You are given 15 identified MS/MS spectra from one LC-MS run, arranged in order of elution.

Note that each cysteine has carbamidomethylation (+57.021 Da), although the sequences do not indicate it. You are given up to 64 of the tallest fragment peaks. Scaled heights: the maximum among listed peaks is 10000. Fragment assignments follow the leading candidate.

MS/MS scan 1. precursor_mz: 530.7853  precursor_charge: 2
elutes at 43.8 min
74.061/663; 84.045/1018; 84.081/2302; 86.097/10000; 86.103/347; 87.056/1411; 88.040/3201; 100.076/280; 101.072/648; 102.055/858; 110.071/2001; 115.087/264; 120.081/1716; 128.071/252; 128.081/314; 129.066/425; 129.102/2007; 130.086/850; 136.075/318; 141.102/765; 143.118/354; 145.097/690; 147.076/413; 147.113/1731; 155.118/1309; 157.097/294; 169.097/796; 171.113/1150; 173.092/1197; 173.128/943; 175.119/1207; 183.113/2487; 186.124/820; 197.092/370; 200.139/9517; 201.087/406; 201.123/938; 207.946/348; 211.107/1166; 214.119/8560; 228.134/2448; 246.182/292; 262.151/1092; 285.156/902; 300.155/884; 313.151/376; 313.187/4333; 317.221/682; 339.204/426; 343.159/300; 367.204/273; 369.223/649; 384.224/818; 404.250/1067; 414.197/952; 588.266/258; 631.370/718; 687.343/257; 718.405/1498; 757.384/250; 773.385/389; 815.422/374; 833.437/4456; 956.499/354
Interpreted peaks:
| m/z | ion |
|---|---|
| 147.113 | y1 |
| 246.182 | y2 |
| 317.221 | y3 |
| 404.250 | y4 |
| 631.370 | y7 |
| 718.405 | y8 |
| 833.437 | y9 |
| 228.134 | b2 |
| 343.159 | b3 |
| 129.102 | y1-H2O |
| 130.086 | y1-NH3 |
| 815.422 | y9-H2O |
| 211.107 | b2-NH3 |
| 87.056 | a1 |
| 200.139 | a2 |
| 101.072 | int(GA-CO) |
| 129.066 | int(GA) |
| 143.118 | int(AV-CO) |
| 171.113 | int(AV) |
| 84.081 | imm. K-NH3 |
| 86.097 | imm. L/I |
| 88.040 | imm. D |
Candidate sequences: {"NLDSGAVSAVK": "99%"}

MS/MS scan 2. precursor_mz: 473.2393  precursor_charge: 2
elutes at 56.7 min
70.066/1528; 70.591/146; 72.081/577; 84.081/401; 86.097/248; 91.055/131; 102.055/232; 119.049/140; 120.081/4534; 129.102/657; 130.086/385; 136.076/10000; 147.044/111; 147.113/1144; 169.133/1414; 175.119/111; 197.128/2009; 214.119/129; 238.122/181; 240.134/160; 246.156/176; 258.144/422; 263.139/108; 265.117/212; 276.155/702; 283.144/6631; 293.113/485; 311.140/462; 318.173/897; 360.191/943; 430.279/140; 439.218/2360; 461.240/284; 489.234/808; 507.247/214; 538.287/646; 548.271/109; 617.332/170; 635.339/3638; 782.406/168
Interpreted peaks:
| m/z | ion |
|---|---|
| 147.113 | y1 |
| 276.155 | y2 |
| 439.218 | y3 |
| 538.287 | y4 |
| 635.339 | y5 |
| 318.173 | y5 2+ |
| 782.406 | y6 |
| 311.140 | b2 |
| 129.102 | y1-H2O |
| 130.086 | y1-NH3 |
| 258.144 | y2-H2O |
| 617.332 | y5-H2O |
| 283.144 | a2 |
| 169.133 | int(PV-CO) |
| 197.128 | int(PV) |
| 263.139 | int(VY) |
| 265.117 | int(YE-CO) |
| 293.113 | int(YE) |
| 360.191 | int(PVY) |
| 489.234 | int(PVYE) |
| 70.066 | imm. P |
| 72.081 | imm. V |
| 84.081 | imm. K-NH3 |
| 102.055 | imm. E |
| 120.081 | imm. F |
| 136.076 | imm. Y |
Candidate sequences: {"YFPVYEK": "99%"}

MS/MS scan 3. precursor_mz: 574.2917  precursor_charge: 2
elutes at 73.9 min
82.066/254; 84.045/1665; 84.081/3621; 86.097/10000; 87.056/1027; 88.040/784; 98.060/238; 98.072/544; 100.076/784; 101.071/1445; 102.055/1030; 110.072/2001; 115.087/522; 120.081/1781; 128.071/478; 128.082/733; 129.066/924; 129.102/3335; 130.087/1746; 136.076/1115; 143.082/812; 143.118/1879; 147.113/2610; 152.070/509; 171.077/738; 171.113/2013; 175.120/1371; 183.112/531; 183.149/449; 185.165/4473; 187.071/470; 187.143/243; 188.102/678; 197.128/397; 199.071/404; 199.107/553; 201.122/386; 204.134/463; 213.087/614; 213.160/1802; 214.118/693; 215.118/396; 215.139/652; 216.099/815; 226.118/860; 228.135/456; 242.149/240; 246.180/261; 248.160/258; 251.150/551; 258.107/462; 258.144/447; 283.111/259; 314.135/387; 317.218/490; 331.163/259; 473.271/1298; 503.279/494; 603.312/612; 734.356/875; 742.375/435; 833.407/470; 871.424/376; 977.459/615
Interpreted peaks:
| m/z | ion |
|---|---|
| 175.120 | y1 |
| 603.312 | y5 |
| 734.356 | y6 |
| 833.407 | y7 |
| 977.459 | y9 |
| 171.113 | b2 |
| 228.135 | b3 |
| 143.118 | a2 |
| 258.144 | int(LGS) |
| 84.045 | imm. E-H2O |
| 86.097 | imm. L/I |
| 102.055 | imm. E |
Candidate sequences: {"GLGSVMAVEER": "99%"}

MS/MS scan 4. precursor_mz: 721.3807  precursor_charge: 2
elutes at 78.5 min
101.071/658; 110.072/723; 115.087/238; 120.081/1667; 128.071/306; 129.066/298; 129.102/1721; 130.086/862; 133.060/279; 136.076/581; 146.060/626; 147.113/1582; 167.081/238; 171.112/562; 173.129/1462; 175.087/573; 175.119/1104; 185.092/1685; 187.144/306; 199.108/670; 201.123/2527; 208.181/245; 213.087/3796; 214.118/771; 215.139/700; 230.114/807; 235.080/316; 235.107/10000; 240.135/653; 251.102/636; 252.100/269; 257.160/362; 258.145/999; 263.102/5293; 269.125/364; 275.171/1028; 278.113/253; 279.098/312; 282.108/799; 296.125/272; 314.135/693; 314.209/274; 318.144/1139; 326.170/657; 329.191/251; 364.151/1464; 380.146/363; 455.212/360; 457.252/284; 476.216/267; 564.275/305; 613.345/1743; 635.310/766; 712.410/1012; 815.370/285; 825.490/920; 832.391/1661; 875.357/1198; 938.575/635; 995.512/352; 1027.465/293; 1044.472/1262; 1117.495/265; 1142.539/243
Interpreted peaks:
| m/z | ion |
|---|---|
| 175.119 | y1 |
| 329.191 | y3 |
| 457.252 | y4 |
| 613.345 | y6 |
| 712.410 | y7 |
| 825.490 | y8 |
| 938.575 | y9 |
| 129.066 | b2 |
| 101.071 | a2 |
Candidate sequences: {"AGNNM(ox)LLVGVQGPR": "90%"}

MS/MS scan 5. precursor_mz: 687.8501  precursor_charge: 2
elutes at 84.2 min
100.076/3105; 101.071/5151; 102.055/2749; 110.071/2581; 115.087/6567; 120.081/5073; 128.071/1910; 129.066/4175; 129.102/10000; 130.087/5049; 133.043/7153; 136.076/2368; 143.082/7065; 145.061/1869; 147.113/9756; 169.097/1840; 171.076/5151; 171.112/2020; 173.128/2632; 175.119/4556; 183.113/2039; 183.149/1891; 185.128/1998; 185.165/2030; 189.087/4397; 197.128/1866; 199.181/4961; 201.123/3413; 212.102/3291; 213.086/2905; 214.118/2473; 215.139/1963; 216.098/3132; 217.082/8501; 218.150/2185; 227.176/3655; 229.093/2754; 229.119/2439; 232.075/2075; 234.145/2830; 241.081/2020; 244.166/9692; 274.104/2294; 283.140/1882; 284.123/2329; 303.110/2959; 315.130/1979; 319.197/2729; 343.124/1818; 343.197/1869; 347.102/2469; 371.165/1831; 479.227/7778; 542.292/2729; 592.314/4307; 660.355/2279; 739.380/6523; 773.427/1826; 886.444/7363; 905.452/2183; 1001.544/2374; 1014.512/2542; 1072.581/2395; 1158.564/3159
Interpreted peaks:
| m/z | ion |
|---|---|
| 147.113 | y1 |
| 244.166 | y2 |
| 660.355 | y6 |
| 773.427 | y7 |
| 1001.544 | y9 |
| 1072.581 | y10 |
| 143.082 | b2 |
| 303.110 | b3 |
| 129.102 | y1-H2O |
| 130.087 | y1-NH3 |
| 542.292 | y5-NH3 |
| 115.087 | a2 |
| 347.102 | int(CAD) |
| 133.043 | imm. C(cam) |
Candidate sequences: {"AACADLLTVTDPK": "99%"}

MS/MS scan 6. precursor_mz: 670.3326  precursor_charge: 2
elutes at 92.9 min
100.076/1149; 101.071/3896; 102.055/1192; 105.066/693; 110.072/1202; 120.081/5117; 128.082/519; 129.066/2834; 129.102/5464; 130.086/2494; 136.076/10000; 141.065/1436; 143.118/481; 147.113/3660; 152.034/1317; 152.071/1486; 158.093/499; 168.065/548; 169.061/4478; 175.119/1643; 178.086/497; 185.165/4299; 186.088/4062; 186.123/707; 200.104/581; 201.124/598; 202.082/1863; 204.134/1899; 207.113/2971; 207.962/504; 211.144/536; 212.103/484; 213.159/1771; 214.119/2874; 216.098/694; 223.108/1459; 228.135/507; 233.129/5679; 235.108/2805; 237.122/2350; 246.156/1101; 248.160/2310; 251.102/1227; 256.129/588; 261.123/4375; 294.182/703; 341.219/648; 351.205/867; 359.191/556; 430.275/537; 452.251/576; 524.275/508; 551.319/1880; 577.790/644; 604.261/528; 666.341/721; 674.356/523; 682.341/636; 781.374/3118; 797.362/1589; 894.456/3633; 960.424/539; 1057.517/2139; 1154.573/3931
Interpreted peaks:
| m/z | ion |
|---|---|
| 147.113 | y1 |
| 294.182 | y2 |
| 452.251 | y4 |
| 551.319 | y5 |
| 666.341 | y6 |
| 781.374 | y7 |
| 894.456 | y8 |
| 1057.517 | y9 |
| 1154.573 | y10 |
| 577.790 | y10 2+ |
| 186.088 | b2 |
| 129.102 | y1-H2O |
| 130.086 | y1-NH3 |
| 169.061 | b2-NH3 |
| 158.093 | a2 |
| 604.261 | int(PYIDD) |
| 101.071 | imm. Q |
| 120.081 | imm. F |
| 136.076 | imm. Y |
Candidate sequences: {"GQPYIDDVGTFK": "99%"}

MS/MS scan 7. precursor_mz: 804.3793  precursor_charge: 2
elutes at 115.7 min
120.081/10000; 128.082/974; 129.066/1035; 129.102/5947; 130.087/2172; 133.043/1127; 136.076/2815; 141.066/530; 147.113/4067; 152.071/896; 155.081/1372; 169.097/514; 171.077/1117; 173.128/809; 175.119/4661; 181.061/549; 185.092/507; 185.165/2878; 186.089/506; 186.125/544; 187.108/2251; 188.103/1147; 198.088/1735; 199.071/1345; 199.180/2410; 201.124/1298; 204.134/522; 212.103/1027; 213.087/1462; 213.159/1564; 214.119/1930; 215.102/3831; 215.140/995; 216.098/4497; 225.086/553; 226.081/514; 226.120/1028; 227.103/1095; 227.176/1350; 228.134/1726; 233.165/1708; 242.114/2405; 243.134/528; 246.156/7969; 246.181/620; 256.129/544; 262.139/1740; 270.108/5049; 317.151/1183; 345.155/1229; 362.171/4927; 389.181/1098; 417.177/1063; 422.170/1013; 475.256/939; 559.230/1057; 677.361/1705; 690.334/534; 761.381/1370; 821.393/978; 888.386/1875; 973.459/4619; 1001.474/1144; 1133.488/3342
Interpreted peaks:
| m/z | ion |
|---|---|
| 175.119 | y1 |
| 246.156 | y2 |
| 761.381 | y7 |
| 973.459 | y9 |
| 1133.488 | y10 |
| 215.102 | b2 |
| 362.171 | b3 |
| 475.256 | b4 |
| 187.108 | a2 |
| 120.081 | imm. F |
| 133.043 | imm. C(cam) |
Candidate sequences: {"DVFICPDASLEDAR": "90%"}

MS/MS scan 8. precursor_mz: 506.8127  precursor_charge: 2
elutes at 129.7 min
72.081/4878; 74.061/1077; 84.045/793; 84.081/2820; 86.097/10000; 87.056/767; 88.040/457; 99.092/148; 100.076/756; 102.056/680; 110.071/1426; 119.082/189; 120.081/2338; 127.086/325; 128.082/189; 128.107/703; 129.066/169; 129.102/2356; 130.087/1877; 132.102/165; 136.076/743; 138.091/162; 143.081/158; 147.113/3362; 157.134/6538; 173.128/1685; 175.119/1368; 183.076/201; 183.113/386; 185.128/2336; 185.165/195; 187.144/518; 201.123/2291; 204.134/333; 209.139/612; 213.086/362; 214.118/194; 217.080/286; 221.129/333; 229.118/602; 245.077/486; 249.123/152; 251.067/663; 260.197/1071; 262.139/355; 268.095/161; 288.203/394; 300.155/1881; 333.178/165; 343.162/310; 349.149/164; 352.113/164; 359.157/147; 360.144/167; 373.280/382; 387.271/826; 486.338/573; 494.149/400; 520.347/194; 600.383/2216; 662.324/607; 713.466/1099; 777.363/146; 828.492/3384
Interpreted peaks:
| m/z | ion |
|---|---|
| 175.119 | y1 |
| 288.203 | y2 |
| 387.271 | y3 |
| 486.338 | y4 |
| 600.383 | y5 |
| 713.466 | y6 |
| 828.492 | y7 |
| 185.128 | b2 |
| 300.155 | b3 |
| 157.134 | a2 |
| 201.123 | int(LD-CO) |
| 214.118 | int(NV) |
| 229.118 | int(LD) |
| 343.162 | int(DIN) |
| 72.081 | imm. V |
| 86.097 | imm. L/I |
| 87.056 | imm. N |
| 88.040 | imm. D |
Candidate sequences: {"ALDINVVLR": "99%"}

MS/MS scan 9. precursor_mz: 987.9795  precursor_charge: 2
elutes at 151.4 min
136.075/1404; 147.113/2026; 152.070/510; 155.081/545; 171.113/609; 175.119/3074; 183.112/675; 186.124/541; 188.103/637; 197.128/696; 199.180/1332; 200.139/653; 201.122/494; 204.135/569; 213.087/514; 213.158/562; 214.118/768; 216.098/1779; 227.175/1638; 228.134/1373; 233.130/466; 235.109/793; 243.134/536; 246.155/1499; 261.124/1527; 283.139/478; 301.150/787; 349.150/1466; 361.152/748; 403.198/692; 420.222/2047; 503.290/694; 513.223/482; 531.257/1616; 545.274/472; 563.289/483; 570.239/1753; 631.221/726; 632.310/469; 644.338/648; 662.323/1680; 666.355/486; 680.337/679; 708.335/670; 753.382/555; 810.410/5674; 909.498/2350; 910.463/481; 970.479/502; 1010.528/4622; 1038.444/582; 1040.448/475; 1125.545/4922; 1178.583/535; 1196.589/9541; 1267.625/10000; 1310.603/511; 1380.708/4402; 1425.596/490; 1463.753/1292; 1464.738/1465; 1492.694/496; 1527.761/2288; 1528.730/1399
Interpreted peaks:
| m/z | ion |
|---|---|
| 175.119 | y1 |
| 246.155 | y2 |
| 503.290 | y5 |
| 666.355 | y6 |
| 753.382 | y7 |
| 810.410 | y8 |
| 1010.528 | y10 |
| 1125.545 | y11 |
| 563.289 | y11 2+ |
| 1196.589 | y12 |
| 1267.625 | y13 |
| 1380.708 | y14 |
| 1527.761 | y15 |
| 235.109 | b2 |
| 349.150 | b4 |
| 708.335 | b7 |
| 1178.583 | y12-H2O |
| 1463.753 | y15-CH4SO |
| 531.257 | b6-CH4SO |
| 644.338 | b7-CH4SO |
| 680.337 | a7 |
| 183.112 | int(TV-H2O) |
| 201.122 | int(TV) |
| 214.118 | int(GGV) |
| 233.130 | int(M(ox)L-CO) |
| 261.124 | int(M(ox)L) |
| 301.150 | int(SGGV) |
| 361.152 | int(GGVM(ox)) |
| 403.198 | int(M(ox)LAA) |
| 136.075 | imm. Y |
Candidate sequences: {"FSGGVM(ox)LAADTVGSYGSLAR": "99%"}

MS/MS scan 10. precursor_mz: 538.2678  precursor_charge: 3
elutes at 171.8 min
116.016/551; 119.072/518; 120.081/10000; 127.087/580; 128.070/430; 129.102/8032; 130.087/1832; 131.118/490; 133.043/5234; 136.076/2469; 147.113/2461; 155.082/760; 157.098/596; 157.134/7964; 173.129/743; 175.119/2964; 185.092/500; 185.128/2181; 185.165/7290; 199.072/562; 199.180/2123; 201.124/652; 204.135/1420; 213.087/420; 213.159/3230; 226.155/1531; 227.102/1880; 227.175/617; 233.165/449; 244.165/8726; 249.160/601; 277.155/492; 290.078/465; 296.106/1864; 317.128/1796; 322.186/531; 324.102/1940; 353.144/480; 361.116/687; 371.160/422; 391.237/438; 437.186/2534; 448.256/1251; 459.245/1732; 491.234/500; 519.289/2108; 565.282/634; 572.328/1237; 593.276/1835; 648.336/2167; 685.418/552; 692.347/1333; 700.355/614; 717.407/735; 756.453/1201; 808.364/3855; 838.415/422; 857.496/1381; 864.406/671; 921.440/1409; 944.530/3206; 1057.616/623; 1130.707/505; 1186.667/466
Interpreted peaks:
| m/z | ion |
|---|---|
| 147.113 | y1 |
| 244.165 | y2 |
| 391.237 | y3 |
| 448.256 | y4 |
| 519.289 | y5 |
| 648.336 | y6 |
| 808.364 | y7 |
| 921.440 | y8 |
| 157.098 | b2 |
| 317.128 | b3 |
| 593.276 | b5 |
| 692.347 | b6 |
| 130.087 | y1-NH3 |
| 226.155 | y2-H2O |
| 129.102 | a2 |
| 565.282 | a5 |
| 185.165 | int(LV-CO) |
| 213.159 | int(LV) |
| 249.160 | int(YL-CO) |
| 277.155 | int(YL) |
| 290.078 | int(CE) |
| 296.106 | int(CY-CO) |
| 324.102 | int(CY) |
| 361.116 | int(CEA) |
| 437.186 | int(CYL) |
| 120.081 | imm. F |
| 133.043 | imm. C(cam) |
| 136.076 | imm. Y |
Candidate sequences: {"GVCYLVLCEAGFPK": "99%"}

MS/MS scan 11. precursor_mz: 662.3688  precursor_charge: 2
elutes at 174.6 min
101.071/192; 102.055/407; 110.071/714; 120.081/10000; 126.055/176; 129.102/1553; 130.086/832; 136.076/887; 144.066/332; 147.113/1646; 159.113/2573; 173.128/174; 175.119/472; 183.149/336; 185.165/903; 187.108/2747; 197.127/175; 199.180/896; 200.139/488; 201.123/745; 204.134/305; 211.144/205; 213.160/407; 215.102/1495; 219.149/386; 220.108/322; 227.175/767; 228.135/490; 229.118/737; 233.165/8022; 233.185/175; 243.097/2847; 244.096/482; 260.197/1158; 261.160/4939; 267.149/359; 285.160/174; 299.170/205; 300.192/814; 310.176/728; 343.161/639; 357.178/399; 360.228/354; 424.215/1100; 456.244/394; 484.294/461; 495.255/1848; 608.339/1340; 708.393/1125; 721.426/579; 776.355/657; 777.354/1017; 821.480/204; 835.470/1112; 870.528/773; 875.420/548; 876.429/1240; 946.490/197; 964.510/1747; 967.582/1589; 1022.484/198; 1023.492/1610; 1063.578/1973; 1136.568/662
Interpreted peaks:
| m/z | ion |
|---|---|
| 147.113 | y1 |
| 310.176 | y2 |
| 424.215 | y3 |
| 495.255 | y4 |
| 608.339 | y5 |
| 721.426 | y6 |
| 835.470 | y7 |
| 964.510 | y8 |
| 1063.578 | y9 |
| 261.160 | b2 |
| 360.228 | b3 |
| 129.102 | y1-H2O |
| 130.086 | y1-NH3 |
| 946.490 | y8-H2O |
| 233.165 | a2 |
| 185.165 | int(LV-CO) |
| 199.180 | int(IL-CO) |
| 200.139 | int(NI-CO) |
| 201.123 | int(VE-CO) |
| 213.160 | int(LV) |
| 227.175 | int(IL) |
| 228.135 | int(NI) |
| 229.118 | int(VE) |
| 299.170 | int(LAN) |
| 343.161 | int(VEN) |
| 357.178 | int(ENI) |
| 456.244 | int(LVEN) |
| 102.055 | imm. E |
| 120.081 | imm. F |
| 136.076 | imm. Y |
Candidate sequences: {"FLVENILANYK": "99%"}

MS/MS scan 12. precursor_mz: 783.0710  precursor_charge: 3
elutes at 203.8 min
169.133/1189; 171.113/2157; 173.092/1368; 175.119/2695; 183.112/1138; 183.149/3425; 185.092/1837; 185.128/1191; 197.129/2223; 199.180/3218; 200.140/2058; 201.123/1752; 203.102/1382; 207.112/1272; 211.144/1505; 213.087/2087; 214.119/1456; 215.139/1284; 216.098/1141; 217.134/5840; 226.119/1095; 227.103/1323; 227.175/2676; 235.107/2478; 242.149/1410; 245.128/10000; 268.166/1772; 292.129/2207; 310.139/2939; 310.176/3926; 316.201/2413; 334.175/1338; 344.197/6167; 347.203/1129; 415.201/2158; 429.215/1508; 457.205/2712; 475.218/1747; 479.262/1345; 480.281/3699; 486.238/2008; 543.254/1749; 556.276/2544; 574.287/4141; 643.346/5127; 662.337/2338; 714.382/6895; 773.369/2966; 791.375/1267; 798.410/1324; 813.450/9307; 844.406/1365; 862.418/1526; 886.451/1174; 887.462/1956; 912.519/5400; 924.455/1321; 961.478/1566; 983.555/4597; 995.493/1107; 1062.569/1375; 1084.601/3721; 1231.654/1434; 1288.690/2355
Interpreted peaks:
| m/z | ion |
|---|---|
| 310.176 | y2 |
| 480.281 | y4 |
| 643.346 | y5 |
| 714.382 | y6 |
| 813.450 | y7 |
| 912.519 | y8 |
| 983.555 | y9 |
| 1084.601 | y10 |
| 1288.690 | y12 |
| 887.462 | y17 2+ |
| 475.218 | b4 |
| 574.287 | b5 |
| 213.087 | b2-H2O |
| 310.139 | b3-H2O |
| 457.205 | b4-H2O |
| 556.276 | b5-H2O |
| 203.102 | a2 |
| 169.133 | int(VP-CO) |
| 171.113 | int(IG) |
| 173.092 | int(TA) |
| 183.149 | int(PI-CO) |
| 197.129 | int(VP) |
| 207.112 | int(AY-CO) |
| 211.144 | int(PI) |
| 217.134 | int(PF-CO) |
| 235.107 | int(AY) |
| 245.128 | int(PF) |
| 268.166 | int(PIG) |
| 292.129 | int(AYG) |
| 334.175 | int(VAY) |
| 344.197 | int(PFV) |
| 415.201 | int(PIGM(ox)) |
| 486.238 | int(PIGM(ox)A) |
Candidate sequences: {"ETPFVPIGM(ox)AGFTAVVAYGLYK": "99%"}

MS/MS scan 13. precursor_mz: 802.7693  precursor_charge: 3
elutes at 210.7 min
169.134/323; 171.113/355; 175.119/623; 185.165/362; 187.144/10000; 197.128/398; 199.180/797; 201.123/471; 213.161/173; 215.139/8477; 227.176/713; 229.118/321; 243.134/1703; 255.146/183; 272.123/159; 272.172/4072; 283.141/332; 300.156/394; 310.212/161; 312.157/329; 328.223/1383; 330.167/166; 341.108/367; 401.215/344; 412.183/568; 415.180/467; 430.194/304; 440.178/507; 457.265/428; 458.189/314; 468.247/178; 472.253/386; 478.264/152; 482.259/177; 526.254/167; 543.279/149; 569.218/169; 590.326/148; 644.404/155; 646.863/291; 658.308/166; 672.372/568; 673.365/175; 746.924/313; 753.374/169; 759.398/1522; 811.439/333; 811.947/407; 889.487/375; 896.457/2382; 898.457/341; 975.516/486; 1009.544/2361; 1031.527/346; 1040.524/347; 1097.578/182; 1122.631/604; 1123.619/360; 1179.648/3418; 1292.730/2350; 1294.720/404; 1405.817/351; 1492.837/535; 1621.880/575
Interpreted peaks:
| m/z | ion |
|---|---|
| 175.119 | y1 |
| 272.172 | y2 |
| 401.215 | y3 |
| 472.253 | y4 |
| 672.372 | y6 |
| 759.398 | y7 |
| 896.457 | y8 |
| 1009.544 | y9 |
| 1122.631 | y10 |
| 1179.648 | y11 |
| 590.326 | y11 2+ |
| 1292.730 | y12 |
| 646.863 | y12 2+ |
| 1405.817 | y13 |
| 1492.837 | y14 |
| 746.924 | y14 2+ |
| 1621.880 | y15 |
| 811.439 | y15 2+ |
| 889.487 | y17 2+ |
| 975.516 | y19 2+ |
| 215.139 | b2 |
| 328.223 | b3 |
| 457.265 | b4 |
| 255.146 | y2-NH3 |
| 1031.527 | y20-NH3 2+ |
| 197.128 | b2-H2O |
| 310.212 | b3-H2O |
| 187.144 | a2 |
| 171.113 | int(IG) |
| 199.180 | int(LL-CO) |
| 201.123 | int(SI) |
| 227.176 | int(LL) |
| 229.118 | int(VE) |
| 243.134 | int(LE) |
| 272.123 | int(DGV) |
| 300.156 | int(LEG) |
| 312.157 | int(ESI-H2O) |
| 330.167 | int(ESI) |
| 415.180 | int(LEGD) |
| 811.947 | y15 2+ M+1 |
Candidate sequences: {"TLLEGDGVESIIGIIHSSLAEPR": "99%"}

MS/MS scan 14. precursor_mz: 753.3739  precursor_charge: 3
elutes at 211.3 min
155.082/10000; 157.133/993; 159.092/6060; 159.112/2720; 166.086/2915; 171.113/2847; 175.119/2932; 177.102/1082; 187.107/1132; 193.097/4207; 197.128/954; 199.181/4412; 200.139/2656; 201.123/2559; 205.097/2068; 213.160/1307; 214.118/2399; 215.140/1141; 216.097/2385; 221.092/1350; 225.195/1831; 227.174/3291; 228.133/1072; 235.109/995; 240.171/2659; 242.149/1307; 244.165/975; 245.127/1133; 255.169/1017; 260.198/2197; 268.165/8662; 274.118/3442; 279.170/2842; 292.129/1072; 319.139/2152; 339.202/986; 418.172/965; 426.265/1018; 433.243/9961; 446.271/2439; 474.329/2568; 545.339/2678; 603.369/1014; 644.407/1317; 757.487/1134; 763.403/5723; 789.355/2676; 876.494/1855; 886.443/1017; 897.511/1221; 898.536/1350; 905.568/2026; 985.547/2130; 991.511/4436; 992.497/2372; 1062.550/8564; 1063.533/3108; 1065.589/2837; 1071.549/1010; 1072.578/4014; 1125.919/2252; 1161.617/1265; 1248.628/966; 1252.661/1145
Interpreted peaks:
| m/z | ion |
|---|---|
| 260.198 | y2 |
| 474.329 | y4 |
| 603.369 | y5 |
| 763.403 | y6 |
| 876.494 | y7 |
| 991.511 | y8 |
| 1062.550 | y9 |
| 1161.617 | y10 |
| 221.092 | b2 |
| 418.172 | b4-H2O |
| 789.355 | b7-NH3 |
| 193.097 | a2 |
| 242.149 | int(AIG) |
| 274.118 | int(GFS-H2O) |
| 292.129 | int(GFS) |
| 159.092 | imm. W |
Candidate sequences: {"GYTNWAIGFSVADLCETILK": "99%"}

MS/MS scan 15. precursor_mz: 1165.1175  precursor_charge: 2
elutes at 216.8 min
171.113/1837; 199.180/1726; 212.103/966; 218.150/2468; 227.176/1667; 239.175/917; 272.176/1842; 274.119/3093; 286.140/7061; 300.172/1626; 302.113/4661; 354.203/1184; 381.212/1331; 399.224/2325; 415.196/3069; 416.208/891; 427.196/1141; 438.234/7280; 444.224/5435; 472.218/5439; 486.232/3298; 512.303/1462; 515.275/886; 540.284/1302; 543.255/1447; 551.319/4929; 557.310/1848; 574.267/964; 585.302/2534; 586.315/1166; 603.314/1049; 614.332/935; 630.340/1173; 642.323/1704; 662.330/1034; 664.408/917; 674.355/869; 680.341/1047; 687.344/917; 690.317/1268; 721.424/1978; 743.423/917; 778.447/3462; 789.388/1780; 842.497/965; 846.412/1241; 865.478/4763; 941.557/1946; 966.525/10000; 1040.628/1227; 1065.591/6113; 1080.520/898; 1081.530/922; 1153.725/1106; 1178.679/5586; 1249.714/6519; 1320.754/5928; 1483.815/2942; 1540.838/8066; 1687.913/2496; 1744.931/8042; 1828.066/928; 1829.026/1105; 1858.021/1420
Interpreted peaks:
| m/z | ion |
|---|---|
| 218.150 | y2 |
| 381.212 | y3 |
| 438.234 | y4 |
| 551.319 | y5 |
| 664.408 | y6 |
| 721.424 | y7 |
| 778.447 | y8 |
| 865.478 | y9 |
| 966.525 | y10 |
| 1065.591 | y11 |
| 1178.679 | y12 |
| 1249.714 | y13 |
| 1320.754 | y14 |
| 1483.815 | y15 |
| 1540.838 | y16 |
| 1687.913 | y17 |
| 1744.931 | y18 |
| 1858.021 | y19 |
| 171.113 | b2 |
| 286.140 | b3 |
| 472.218 | b4 |
| 585.302 | b5 |
| 642.323 | b6 |
| 789.388 | b7 |
| 846.412 | b8 |
| 1080.520 | b10 |
| 444.224 | a4 |
| 557.310 | a5 |
| 614.332 | a6 |
| 199.180 | int(II-CO) |
| 227.176 | int(II) |
| 272.176 | int(WL-CO) |
| 274.119 | int(DW-CO) |
| 300.172 | int(WL) |
| 302.113 | int(DW) |
| 415.196 | int(DWL) |
| 1081.530 | b10 M+1 |
Candidate sequences: {"AVDWLGFGYAALVTSGGIIGYAK": "99%"}

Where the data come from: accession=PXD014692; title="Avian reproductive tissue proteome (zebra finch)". Sampled organism(s): Taeniopygia guttata. The study characterises the germline-restricted chromosome (GRC) of the zebra finch and tests whether GRC-linked gene paralogs are translated. Testes from seven males and ovaries from two females were analysed by gel-fractionated shotgun proteomics, searching for peptides specific to GRC-linked versus autosomal paralogs. Sample details: run type: fraction series; extract: RIPA buffer protein extract, SDS-PAGE in-gel tryptic digest. Enzyme: trypsin. Measured on Q Exactive (HCD).